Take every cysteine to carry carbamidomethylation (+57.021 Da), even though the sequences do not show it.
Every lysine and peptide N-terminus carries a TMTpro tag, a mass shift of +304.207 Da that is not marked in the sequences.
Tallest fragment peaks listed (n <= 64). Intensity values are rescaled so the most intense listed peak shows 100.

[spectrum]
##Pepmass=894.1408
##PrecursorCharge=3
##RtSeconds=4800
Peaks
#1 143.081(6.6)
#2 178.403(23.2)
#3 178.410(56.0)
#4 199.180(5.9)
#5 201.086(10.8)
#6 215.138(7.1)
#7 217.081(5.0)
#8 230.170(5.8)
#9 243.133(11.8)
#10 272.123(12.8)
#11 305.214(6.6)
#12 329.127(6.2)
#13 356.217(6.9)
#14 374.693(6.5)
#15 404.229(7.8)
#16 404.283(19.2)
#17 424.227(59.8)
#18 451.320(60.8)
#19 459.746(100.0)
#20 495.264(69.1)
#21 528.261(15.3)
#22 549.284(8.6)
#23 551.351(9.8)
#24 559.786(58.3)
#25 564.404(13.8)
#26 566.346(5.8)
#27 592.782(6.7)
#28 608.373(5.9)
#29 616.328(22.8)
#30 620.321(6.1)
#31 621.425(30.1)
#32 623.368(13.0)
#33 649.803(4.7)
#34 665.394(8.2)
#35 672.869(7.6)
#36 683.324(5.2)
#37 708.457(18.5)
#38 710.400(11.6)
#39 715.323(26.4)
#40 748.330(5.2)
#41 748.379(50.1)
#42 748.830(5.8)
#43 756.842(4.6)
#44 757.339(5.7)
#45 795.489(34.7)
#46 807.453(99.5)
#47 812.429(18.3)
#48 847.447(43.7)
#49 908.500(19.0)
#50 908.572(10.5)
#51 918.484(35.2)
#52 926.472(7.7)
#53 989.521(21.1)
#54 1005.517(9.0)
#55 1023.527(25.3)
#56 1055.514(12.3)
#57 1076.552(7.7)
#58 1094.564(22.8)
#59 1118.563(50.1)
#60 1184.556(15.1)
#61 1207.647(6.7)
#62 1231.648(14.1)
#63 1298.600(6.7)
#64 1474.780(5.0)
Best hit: EDAQVAAEILEIADTPSGDK
Confidence: 0.99
Could also be: nothing close
Formula: C103[13C]14H192N24[15N]4O42
Share of listed intensity explained: 42%
Protein's organism: Homo sapiens
Residues the ladder does not order: E1-D2, L10-E11
Annotation: 807.45 y5, 451.32 y1, 1118.56 b8, 748.38 b4, 847.45 b5, 918.48 b6, 1023.53 y7, 1094.56 y8, 989.52 b7, 908.50 y6, 1231.65 b9, 623.37 y3, 272.12 AAE internal, 710.40 y4, 1005.52 y7-H2O, 549.28 b2, 404.23 y5 2+, 1076.55 y8-H2O, 356.22 EIL internal, 1207.65 y9, 305.21 tag ion, 620.32 b3, 566.35 y2

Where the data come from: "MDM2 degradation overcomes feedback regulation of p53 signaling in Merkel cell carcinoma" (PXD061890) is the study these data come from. The sample is from Homo sapiens. Proteins were digested with trypsin. The mass spectrometer used was Orbitrap Fusion Lumos, with HCD as the fragmentation method.